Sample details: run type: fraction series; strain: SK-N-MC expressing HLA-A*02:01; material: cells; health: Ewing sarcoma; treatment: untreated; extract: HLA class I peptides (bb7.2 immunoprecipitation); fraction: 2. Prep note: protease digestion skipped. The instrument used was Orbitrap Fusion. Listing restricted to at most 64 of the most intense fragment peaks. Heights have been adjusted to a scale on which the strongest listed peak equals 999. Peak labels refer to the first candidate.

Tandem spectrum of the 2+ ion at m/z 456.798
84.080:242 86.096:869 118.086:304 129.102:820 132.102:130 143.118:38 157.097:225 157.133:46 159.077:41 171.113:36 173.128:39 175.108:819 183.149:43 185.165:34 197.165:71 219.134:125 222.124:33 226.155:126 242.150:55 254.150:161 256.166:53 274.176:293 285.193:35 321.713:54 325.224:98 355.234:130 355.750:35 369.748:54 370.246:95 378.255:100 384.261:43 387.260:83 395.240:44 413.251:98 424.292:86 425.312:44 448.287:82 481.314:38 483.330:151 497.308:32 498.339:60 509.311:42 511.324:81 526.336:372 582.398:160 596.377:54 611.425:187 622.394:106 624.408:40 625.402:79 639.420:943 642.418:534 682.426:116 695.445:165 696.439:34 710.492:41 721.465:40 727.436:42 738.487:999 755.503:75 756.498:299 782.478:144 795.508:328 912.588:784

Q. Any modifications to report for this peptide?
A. None.

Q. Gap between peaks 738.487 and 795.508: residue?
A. The spacing of 57.021 matches glycine (G), whose residue mass is 57.021.

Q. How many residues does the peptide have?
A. Residue count: 9.

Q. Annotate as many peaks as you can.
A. 118.086 y1 | 175.108 y2 | 274.176 y3 | 387.260 y4 | 756.498 y7 | 157.097 b2 | 285.193 b3 | 413.251 b4 | 526.336 b5 | 639.420 b6 | 738.487 b7 | 369.748 b7^2 | 795.508 b8 | 256.166 y3-H2O | 395.240 b4-H2O | 509.311 b5-NH3 | 622.394 b6-NH3 | 721.465 b7-NH3 | 129.102 a2 | 498.339 a5 | 611.425 a6 | 710.492 a7 | 448.287 p-NH3^2 | 912.588 p | 242.150 int(QL) | 355.234 int(QLI) | 370.246 int(KQL) | 483.330 int(KQLI) | 84.080 imm K-NH3 | 86.096 imm L/I

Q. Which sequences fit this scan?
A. GVKQLIVGV, probability 0.99

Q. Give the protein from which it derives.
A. Elongation factor 1-alpha 1 (EEF1A1, P68104), residues 144 to 152 (shared; other genes: 2).

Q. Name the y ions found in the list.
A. y1, y2, y3, y4 and y7.